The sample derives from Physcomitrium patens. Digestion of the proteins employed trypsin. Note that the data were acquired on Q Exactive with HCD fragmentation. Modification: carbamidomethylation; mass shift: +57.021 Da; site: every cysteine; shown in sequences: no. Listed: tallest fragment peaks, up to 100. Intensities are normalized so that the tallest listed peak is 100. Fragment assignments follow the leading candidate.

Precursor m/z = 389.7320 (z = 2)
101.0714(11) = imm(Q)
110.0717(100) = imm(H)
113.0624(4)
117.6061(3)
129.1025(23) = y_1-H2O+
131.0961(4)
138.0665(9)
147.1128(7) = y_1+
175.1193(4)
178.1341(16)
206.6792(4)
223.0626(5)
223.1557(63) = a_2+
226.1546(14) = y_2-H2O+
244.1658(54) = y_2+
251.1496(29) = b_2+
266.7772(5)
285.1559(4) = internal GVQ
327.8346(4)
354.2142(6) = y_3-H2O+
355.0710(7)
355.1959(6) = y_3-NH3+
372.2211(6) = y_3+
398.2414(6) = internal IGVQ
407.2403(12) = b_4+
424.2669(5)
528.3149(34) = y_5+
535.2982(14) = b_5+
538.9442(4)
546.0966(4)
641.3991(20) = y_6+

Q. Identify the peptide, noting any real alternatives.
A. HIGVQPK (99%)